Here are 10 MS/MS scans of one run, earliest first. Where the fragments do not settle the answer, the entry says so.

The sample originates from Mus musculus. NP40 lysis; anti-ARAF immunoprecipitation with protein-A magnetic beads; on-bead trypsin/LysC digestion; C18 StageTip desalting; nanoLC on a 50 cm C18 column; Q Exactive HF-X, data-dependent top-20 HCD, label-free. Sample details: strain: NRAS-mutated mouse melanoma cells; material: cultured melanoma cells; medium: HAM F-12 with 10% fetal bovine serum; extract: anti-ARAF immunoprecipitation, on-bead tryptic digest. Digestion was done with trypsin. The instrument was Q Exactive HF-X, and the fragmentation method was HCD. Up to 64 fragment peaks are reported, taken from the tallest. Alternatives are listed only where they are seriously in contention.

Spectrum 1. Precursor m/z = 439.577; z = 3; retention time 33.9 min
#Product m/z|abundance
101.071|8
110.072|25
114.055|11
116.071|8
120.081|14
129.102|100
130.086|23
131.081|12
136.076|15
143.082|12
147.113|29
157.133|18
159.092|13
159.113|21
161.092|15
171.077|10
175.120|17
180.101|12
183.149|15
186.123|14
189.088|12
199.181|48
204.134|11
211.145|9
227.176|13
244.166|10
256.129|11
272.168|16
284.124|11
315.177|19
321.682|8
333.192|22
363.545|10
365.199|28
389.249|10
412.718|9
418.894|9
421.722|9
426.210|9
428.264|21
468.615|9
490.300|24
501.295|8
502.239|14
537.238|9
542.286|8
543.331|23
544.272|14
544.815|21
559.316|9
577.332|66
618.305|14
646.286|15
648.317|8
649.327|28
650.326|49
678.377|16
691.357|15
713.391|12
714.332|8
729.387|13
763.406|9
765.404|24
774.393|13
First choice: ALSTVSAQAAAAQK
Confidence: low
Fragment matches:
m/z 129.10: y1-H2O
m/z 147.11: y1
m/z 130.09: y1-NH3
m/z 157.13: a2
m/z 244.17: a3
m/z 559.32: b6
m/z 101.07: immonium Q
m/z 542.29: y6-NH3

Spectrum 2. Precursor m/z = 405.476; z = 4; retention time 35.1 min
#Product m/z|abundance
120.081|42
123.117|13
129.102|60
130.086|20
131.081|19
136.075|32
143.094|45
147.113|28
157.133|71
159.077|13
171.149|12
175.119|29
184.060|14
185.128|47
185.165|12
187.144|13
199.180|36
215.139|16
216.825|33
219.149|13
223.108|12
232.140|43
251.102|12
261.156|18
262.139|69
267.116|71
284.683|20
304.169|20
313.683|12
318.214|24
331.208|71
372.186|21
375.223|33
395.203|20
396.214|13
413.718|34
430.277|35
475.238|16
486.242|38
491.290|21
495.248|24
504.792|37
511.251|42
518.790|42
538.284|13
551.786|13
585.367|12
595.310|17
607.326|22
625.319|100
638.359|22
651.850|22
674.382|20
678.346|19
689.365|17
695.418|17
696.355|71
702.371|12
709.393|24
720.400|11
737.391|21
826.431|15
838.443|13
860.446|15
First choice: SRGFAGLHPIPPQGGK
Confidence: fairly high
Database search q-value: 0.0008
Species: Mus musculus
Order not fixed by the main ion series: S1-L7, P9-I10, P11-Q13
Fragment matches:
m/z 129.10: y1-H2O
m/z 120.08: immonium F
m/z 518.79: b10^2
m/z 413.72: b8^2
m/z 147.11: y1
m/z 607.33: b12-NH3^2
m/z 372.19: y4-NH3
m/z 130.09: y1-NH3
m/z 131.08: y3^2
m/z 261.16: y3
m/z 689.37: b7
m/z 826.43: b8

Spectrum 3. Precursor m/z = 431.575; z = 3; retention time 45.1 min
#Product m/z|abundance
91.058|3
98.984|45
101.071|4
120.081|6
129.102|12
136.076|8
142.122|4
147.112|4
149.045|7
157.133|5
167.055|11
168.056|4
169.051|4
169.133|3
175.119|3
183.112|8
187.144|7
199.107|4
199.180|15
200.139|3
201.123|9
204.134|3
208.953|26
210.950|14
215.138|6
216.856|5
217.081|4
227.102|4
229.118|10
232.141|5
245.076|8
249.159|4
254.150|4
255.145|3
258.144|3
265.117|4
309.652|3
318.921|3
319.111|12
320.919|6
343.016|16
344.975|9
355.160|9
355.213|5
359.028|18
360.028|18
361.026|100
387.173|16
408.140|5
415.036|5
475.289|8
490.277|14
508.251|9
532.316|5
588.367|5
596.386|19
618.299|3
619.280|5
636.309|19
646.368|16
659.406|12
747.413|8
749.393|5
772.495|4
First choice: LDEYIAIAKEK
Confidence: fairly high
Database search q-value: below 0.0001
Order not fixed by the main ion series: L1-D2, E3-Y4, A8-E10
Fragment matches:
m/z 659.41: y6
m/z 129.10: y1-H2O
m/z 229.12: b2
m/z 201.12: a2
m/z 475.29: y4
m/z 136.08: immonium Y
m/z 588.37: y5
m/z 772.50: y7
m/z 147.11: y1
m/z 258.14: y2-H2O

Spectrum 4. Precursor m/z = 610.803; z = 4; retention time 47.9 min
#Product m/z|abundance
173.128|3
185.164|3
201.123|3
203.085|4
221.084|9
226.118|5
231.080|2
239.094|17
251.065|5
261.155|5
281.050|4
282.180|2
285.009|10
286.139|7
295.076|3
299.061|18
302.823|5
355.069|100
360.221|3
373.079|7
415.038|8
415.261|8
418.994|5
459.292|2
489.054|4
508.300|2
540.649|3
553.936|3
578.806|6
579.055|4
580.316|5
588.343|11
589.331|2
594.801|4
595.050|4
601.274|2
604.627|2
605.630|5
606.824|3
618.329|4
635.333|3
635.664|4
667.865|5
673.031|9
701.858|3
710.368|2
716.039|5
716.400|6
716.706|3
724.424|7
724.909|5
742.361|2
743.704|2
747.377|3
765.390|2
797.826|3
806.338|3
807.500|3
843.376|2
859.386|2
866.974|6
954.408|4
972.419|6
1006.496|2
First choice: M[Oxidation]M[Oxidation]EIMTREVQTNDLKEVVNK
Confidence: medium
Alternatives: M[Oxidation]MEIM[Oxidation]TREVQTNDLKEVVNK - very low; MM[Oxidation]EIM[Oxidation]TREVQTNDLKEVVNK - very low
The peaks do not settle the modification site.
Fragment matches, assuming the first:
m/z 588.34: y5
m/z 673.03: y17^3
m/z 415.26: y7^2
m/z 261.16: y2
m/z 580.32: y10^2
m/z 716.04: y18^3
m/z 594.80: parent-CH4SO^4
m/z 635.66: y16^3+i
m/z 595.05: parent-CH4SO^4+i
m/z 295.08: b2
m/z 360.22: y3
m/z 635.33: y16^3
m/z 806.34: b13^2
m/z 797.83: b13-NH3^2
m/z 231.08: b2-CH4SO
m/z 459.29: y4

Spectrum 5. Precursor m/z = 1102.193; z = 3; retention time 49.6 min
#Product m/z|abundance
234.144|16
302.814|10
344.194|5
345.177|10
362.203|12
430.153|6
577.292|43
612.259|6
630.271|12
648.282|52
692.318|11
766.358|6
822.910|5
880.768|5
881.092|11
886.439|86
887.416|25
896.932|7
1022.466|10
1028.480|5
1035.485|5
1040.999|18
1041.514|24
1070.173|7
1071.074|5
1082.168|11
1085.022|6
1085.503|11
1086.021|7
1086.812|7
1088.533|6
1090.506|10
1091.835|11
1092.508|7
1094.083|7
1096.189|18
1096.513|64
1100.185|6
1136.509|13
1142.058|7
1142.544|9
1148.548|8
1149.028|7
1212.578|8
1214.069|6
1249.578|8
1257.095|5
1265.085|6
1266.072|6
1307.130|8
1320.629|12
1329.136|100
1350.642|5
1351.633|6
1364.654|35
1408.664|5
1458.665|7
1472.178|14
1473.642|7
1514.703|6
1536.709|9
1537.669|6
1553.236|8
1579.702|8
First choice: VTGSTSDPGSRNRSELFYTLNGSSVDSQQSK
Confidence: fairly high
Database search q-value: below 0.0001
Species: Mus musculus
Order not fixed by the main ion series: V1-T2, G3-S4, T5-D7, P8-E15, F17-Y18, G22-S23, S24-V25, S27-Q28, S30-K31
Fragment matches:
m/z 1329.14: y24^2
m/z 1096.51: parent-NH3^3
m/z 648.28: b7
m/z 577.29: y5
m/z 1364.65: b26^2
m/z 887.42: b17-H2O^2
m/z 1096.19: parent-H2O^3
m/z 234.14: y2
m/z 1472.18: b28^2
m/z 1136.51: y11
m/z 1320.63: y24-NH3^2
m/z 362.20: y3
m/z 630.27: b7-H2O
m/z 692.32: y6
m/z 345.18: b4
m/z 1022.47: y10
m/z 1307.13: b25^2
m/z 1249.58: y12
m/z 1142.06: b21^2
m/z 1514.70: b15-NH3
m/z 1085.02: b20^2
m/z 766.36: b15^2
m/z 1214.07: b23^2
m/z 1028.48: b19^2
m/z 1350.64: y13
m/z 822.91: b16^2
m/z 344.19: y3-H2O
m/z 1035.49: y29^3

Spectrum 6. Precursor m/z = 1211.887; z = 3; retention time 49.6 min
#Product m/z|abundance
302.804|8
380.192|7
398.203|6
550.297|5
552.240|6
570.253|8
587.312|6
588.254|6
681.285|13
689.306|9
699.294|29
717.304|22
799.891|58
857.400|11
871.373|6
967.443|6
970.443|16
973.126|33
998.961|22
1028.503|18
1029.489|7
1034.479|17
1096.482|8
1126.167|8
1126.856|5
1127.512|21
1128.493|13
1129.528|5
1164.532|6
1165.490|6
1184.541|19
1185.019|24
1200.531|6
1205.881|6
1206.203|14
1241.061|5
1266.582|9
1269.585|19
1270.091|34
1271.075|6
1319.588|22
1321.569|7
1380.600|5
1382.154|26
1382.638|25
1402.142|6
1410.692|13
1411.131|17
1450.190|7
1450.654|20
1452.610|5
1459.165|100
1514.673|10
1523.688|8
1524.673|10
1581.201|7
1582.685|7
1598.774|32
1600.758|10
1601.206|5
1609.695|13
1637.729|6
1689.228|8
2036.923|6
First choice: SGIGTGDEPGPQGLNGEAGPEDPSRETPSQENGPTAK
Confidence: fairly high
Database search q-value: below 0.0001
Species: Mus musculus
Order not fixed by the main ion series: S1-I3, G4-D7, P9-G10, P11-Q12, G16-E17, P20-E21, P23-E26, P28-E31, P34-K37
Fragment matches:
m/z 1459.17: y29^2
m/z 799.89: y15^2
m/z 1270.09: y25^2+i
m/z 1598.77: y15
m/z 699.29: b8-H2O
m/z 1382.15: y27^2
m/z 717.30: b8
m/z 998.96: y19^2
m/z 1127.51: y22^2
m/z 1450.65: b30-H2O^2
m/z 1184.54: y23^2
m/z 1269.59: y25^2
m/z 1028.50: y10
m/z 1034.48: y20^2
m/z 970.44: y18^2
m/z 1206.20: parent-NH3^3
m/z 1609.70: b33^2
m/z 857.40: y16^2
m/z 1514.67: y30-H2O^2
m/z 689.31: a8
m/z 1266.58: b14
m/z 570.25: b7-H2O
m/z 1096.48: b12
m/z 1523.69: y30^2
m/z 1126.17: y34^3
m/z 380.19: PGPQ internal
m/z 1581.20: b32^2
m/z 1450.19: y29-H2O^2
m/z 587.31: y6
m/z 398.20: b5-H2O
m/z 1402.14: y28-NH3^2
m/z 871.37: b10
m/z 1637.73: b18
m/z 588.25: b7
m/z 1205.88: parent-H2O^3
m/z 1241.06: y24^2
m/z 550.30: PGPQGL internal
m/z 1601.21: b33-NH3^2
m/z 1129.53: y11

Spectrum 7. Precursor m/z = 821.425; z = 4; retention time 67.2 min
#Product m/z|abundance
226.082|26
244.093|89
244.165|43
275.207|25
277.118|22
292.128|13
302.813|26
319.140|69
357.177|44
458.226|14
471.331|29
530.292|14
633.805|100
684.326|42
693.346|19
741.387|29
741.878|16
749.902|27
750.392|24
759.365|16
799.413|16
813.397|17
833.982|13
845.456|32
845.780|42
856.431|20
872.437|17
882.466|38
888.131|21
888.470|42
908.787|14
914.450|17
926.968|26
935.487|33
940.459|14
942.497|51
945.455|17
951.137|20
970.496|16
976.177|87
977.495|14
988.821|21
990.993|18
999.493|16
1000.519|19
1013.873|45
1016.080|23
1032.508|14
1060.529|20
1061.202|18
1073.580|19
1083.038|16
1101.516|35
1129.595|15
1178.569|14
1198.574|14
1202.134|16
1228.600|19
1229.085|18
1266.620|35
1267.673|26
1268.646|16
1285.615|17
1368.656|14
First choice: NELTYQMEQDHNLQSVLQERELLPVKK
Confidence: fairly high
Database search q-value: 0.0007
Species: Mus musculus
Order not fixed by the main ion series: N1-E2, E8-D10, H11-L13, Q14-R20, E21-L23, P24-V25
Fragment matches:
m/z 244.09: b2
m/z 976.18: y24^3
m/z 942.50: y23^3
m/z 1013.87: y25^3
m/z 357.18: b3
m/z 888.47: y22^3+i
m/z 845.46: y21^3
m/z 471.33: y4
m/z 1267.67: y21^2
m/z 226.08: b2-H2O
m/z 275.21: y2
m/z 1016.08: y17^2
m/z 888.13: y22^3
m/z 1229.09: b20^2
m/z 1202.13: y20^2
m/z 458.23: b4
m/z 833.98: y14^2

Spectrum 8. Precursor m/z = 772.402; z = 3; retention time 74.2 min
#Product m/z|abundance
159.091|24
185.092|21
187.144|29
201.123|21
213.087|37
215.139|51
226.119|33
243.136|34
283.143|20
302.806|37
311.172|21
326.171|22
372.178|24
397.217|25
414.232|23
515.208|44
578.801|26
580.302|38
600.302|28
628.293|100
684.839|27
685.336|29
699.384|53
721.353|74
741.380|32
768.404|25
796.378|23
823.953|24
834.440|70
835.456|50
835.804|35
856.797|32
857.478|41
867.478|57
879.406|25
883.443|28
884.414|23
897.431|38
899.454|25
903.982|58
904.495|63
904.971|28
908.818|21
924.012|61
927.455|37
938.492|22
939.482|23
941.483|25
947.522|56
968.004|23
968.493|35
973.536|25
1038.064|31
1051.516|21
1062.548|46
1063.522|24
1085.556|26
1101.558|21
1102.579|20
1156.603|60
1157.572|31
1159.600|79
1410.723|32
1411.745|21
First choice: KGLDWVKEEAPDILCLQETK
Confidence: fairly high
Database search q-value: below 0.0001
Species: Mus musculus
Order not fixed by the main ion series: K1-D4, W5-V6, K7-E9, C15-K20
Fragment matches:
m/z 1159.60: y10
m/z 721.35: y6
m/z 834.44: y7
m/z 1156.60: b10
m/z 947.52: y8
m/z 699.38: b6
m/z 1062.55: y9
m/z 580.30: y10^2
m/z 741.38: b13^2
m/z 685.34: b12^2+i
m/z 684.84: b12^2
m/z 1085.56: b9
m/z 578.80: b10^2
m/z 159.09: immonium W
m/z 414.23: b4
m/z 939.48: b8-NH3
m/z 938.49: b8-H2O
m/z 326.17: PDI internal

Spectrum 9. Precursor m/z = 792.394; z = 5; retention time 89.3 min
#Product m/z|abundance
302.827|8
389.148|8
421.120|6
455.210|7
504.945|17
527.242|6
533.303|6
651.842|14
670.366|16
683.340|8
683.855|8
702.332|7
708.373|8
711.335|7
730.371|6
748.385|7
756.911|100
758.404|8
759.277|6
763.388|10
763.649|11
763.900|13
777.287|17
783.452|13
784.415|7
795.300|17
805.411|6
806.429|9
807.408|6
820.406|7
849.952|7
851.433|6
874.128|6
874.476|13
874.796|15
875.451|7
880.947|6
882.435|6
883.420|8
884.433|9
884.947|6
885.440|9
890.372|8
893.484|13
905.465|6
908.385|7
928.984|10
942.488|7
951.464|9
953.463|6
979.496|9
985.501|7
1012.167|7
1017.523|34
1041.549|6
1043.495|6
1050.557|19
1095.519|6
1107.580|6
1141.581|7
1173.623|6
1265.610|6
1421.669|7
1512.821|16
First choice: SM[Oxidation]TCPTTGIPEEMLTHIGSVASSVPLEDFKIHTGLSR
Confidence: fairly high
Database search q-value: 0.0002
Species: Mus musculus
Order not fixed by the main ion series: S1-P5, T6-G8, P10-I17, G18-V20, S23-V24, D28-K30, T33-R37
Fragment matches:
m/z 756.91: y13^2
m/z 1017.52: y28^3
m/z 1050.56: y20^2
m/z 504.95: y13^3
m/z 777.29: b8-H2O
m/z 795.30: b8
m/z 1512.82: y13
m/z 670.37: y6
m/z 651.84: y11^2
m/z 893.48: y16^2
m/z 783.45: y7
m/z 928.98: y17^2
m/z 708.37: y12^2
m/z 890.37: b9-H2O
m/z 908.39: b9
m/z 455.21: PLED internal
m/z 748.39: y13-NH3^2
m/z 849.95: y15^2
m/z 1141.58: y32^3
m/z 421.12: b4-H2O
m/z 1173.62: y10
m/z 533.30: y5
m/z 1041.55: y20-H2O^2

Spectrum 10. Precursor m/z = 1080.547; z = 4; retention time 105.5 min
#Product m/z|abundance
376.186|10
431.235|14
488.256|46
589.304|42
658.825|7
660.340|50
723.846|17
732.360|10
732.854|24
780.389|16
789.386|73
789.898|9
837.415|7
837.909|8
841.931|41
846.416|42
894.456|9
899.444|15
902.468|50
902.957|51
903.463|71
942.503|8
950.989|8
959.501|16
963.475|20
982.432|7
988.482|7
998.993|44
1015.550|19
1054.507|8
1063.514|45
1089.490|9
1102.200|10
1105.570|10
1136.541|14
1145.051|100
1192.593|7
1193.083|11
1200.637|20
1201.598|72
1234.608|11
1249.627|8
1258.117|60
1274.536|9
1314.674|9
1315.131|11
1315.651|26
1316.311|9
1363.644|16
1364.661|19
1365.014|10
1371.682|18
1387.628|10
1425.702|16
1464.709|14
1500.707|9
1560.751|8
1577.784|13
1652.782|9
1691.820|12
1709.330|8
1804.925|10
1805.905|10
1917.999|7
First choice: VEFPEARIYEETLNILLYEAQDGRGPDNALLEATGGAAGR
Confidence: high
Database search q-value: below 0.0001
Species: Mus musculus
Order not fixed by the main ion series: V1-F3, P4-I8, G23-R24, G25-P26, N28-A29, G36-R40
Fragment matches:
m/z 1145.05: y23^2
m/z 789.39: y9
m/z 1201.60: y24^2
m/z 903.46: b15^2+i
m/z 1258.12: y25^2
m/z 902.96: b15^2
m/z 660.34: y8
m/z 902.47: y10
m/z 488.26: y6
m/z 1063.51: y22^2
m/z 998.99: y21^2
m/z 846.42: b14^2
m/z 589.30: y7
m/z 841.93: y18^2
m/z 1315.65: y14
m/z 732.85: b12^2
m/z 1200.64: y13
m/z 963.48: y20^2
m/z 1015.55: y11
m/z 1371.68: y27^2
m/z 723.85: b12-H2O^2
m/z 1363.64: b11
m/z 1425.70: b24^2
m/z 780.39: b13-H2O^2
m/z 959.50: b16^2
m/z 899.44: y19^2
m/z 431.24: y5
m/z 1136.54: y23-NH3^2
m/z 1464.71: b12
m/z 1577.78: b13
m/z 1691.82: b14
m/z 1234.61: b10
m/z 1193.08: y24-NH3^2
m/z 1102.20: b29^3
m/z 376.19: b3
m/z 1804.93: b15
m/z 1105.57: b9
m/z 1314.67: y26^2
m/z 837.91: b14-NH3^2
m/z 1054.51: y22-H2O^2
m/z 1249.63: y25-NH3^2
m/z 950.99: b16-NH3^2
m/z 1709.33: b30^2
m/z 942.50: b8
m/z 1560.75: b13-NH3
m/z 837.42: b14-H2O^2
m/z 1918.00: b16
m/z 1192.59: y24-H2O^2